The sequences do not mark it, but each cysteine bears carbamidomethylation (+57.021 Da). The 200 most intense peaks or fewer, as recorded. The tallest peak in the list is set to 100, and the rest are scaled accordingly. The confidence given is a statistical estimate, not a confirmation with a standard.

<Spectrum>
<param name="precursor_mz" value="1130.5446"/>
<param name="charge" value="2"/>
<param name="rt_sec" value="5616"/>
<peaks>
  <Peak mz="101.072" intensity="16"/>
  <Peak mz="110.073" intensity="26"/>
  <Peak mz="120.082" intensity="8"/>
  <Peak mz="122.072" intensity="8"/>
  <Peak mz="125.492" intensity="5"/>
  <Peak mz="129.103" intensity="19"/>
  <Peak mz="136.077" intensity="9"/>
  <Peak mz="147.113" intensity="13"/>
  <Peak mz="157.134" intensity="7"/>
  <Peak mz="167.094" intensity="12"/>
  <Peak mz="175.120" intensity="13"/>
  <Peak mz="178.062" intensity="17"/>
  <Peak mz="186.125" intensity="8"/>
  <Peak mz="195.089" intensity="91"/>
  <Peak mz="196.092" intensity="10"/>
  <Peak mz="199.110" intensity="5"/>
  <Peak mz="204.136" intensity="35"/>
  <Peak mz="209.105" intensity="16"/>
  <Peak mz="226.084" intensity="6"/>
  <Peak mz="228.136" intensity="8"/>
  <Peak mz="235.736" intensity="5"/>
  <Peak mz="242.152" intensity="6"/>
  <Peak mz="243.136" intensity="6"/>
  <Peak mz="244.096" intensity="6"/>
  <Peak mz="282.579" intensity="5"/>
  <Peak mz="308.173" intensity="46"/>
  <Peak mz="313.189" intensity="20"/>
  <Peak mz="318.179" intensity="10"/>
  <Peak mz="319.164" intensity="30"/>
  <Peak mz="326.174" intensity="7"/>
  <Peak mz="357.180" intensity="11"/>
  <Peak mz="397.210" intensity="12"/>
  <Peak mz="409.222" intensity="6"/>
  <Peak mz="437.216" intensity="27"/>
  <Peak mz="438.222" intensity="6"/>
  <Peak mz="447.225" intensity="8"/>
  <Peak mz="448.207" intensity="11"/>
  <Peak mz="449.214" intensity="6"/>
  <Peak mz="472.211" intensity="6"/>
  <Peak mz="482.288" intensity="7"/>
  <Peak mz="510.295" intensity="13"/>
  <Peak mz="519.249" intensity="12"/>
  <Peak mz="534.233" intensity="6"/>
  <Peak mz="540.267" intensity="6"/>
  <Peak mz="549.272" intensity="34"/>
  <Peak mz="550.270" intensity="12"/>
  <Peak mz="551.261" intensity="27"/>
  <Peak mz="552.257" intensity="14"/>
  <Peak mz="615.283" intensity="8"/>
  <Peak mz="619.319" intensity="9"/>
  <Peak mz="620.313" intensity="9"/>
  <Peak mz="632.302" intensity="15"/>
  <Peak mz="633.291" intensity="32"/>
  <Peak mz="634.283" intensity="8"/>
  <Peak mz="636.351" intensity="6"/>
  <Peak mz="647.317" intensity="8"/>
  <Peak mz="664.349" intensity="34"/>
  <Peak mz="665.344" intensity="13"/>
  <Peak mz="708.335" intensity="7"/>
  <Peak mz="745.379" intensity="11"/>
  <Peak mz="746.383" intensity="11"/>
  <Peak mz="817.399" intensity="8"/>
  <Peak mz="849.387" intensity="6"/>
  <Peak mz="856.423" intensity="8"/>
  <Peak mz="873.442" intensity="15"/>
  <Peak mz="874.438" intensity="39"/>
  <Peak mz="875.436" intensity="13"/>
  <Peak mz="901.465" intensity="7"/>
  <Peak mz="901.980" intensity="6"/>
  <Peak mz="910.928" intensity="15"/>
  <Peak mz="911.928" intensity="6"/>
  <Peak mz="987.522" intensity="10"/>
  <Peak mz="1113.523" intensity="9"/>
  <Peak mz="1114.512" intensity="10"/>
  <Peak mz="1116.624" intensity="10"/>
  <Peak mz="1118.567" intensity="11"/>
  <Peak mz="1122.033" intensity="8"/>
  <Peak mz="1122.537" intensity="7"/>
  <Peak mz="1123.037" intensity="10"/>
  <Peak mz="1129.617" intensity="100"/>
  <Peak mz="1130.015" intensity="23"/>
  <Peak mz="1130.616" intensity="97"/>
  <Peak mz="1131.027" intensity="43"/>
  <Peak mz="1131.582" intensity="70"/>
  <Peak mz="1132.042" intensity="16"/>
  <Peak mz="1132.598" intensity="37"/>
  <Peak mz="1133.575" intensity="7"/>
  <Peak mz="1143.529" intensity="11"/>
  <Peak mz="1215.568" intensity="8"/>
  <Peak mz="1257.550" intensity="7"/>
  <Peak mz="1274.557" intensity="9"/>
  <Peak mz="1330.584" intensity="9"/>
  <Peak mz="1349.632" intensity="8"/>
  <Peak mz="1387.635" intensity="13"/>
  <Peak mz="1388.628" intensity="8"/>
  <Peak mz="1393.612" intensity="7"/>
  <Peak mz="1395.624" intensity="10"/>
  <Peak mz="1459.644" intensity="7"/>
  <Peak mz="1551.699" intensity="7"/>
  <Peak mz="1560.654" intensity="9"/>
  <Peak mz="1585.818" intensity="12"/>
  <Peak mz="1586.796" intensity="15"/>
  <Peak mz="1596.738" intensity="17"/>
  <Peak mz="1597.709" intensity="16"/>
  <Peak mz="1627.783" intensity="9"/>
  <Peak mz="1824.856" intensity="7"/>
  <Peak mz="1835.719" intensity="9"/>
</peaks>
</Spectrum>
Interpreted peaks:
| m/z | ion |
|---|---|
| 147.11 | y1 +K |
| 204.14 | y2 +G |
| 319.16 | y3 +N[Deamidated] |
| 448.21 | y4 +E |
| 519.25 | y5 +A |
| 633.29 | y6 +N |
| 817.40 | y8 +AI |
| 874.44 | y9 +G |
| 987.52 | y10 +I |
| 1118.57 | y11 +M |
| 1596.74 | y15 |
| 195.09 | b2 +GH |
| 308.17 | b3 +L |
| 437.22 | b4 +E |
| 551.26 | b5 +N |
| 664.35 | b6 +I |
| 1627.78 | b15 |
| 129.10 | y1-H2O |
| 186.13 | y2-H2O |
| 615.28 | y6-H2O |
| 856.42 | y9-H2O |
| 632.30 | y12-H2O²⁺ |
| 534.23 | b5-NH3 |
| 647.32 | b6-NH3 |
| 167.09 | a2 |
| 409.22 | a4 |
| 636.35 | a6 |
| 1122.03 | precursor-NH3²⁺ |
| 226.08 | int(EN-H2O) |
| 228.14 | int(NI) |
| 242.15 | int(IGA) |
| 243.14 | int(LE) |
| 244.10 | int(EN) |
| 357.18 | int(LEN) |
| 110.07 | H immonium |
| 136.08 | Y immonium |
| 196.09 | b2+i |
| 438.22 | b4+i |
| 449.21 | y4+i |
| 875.44 | y9+i |
| 1122.54 | precursor-NH3²⁺+i |
| 1123.04 | precursor-NH3²⁺+2i |
Top candidate: GHLENISNNYMIGAINAEN[Deamidated]GK 0.99
Chemical formula: C95H150N28O34S; Precursor mass error: +6.9 ppm; Matched intensity: 41%; Cleavages seen: 15 of 20; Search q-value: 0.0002; From protein: Aconitate hydratase, mitochondrial (ACO1, P82611); Organism: Candida albicans; Residues whose order the peaks leave open: G1-H2, S7-Y10, A14-I15

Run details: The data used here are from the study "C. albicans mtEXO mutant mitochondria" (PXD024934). organism=Candida albicans. Sample conditions: material: isolated mitochondria; extract: FASP trypsin digest. Enzyme used for proteolysis: trypsin. Spectra were acquired by HCD fragmentation; the instrument was LTQ Orbitrap Elite.